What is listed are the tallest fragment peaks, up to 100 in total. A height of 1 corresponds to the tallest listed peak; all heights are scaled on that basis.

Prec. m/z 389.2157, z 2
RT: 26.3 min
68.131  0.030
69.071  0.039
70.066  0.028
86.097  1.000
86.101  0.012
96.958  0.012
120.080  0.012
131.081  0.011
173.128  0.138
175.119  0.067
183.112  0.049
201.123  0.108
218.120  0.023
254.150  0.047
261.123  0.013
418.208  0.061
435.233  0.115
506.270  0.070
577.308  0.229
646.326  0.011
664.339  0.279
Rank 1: ISAAPYR (prob. 99%)
Theoretical neutral mass: 776.4181 Da
Error: -1.6 ppm
Backbone bonds with an ion: 5 of 6
From protein: Keratin, type II cuticular Hb5 (KRT85, P78386)
Observed mass: 776.417 Da
Labelled peaks: 70.066: P immonium | 86.097: L/I immonium | 173.128: a2 | 175.119: y1 | 183.112: b2-H2O | 201.123: b2 | 254.150: b3-H2O | 261.123: PY internal | 418.208: y3-NH3 | 435.233: y3 | 506.270: y4 | 577.308: y5 | 646.326: y6-H2O | 664.339: y6

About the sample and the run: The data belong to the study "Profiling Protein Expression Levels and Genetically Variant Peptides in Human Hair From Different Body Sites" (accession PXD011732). The sample is from Homo sapiens. Enzyme: trypsin. Spectra were recorded on Q Exactive using HCD fragmentation.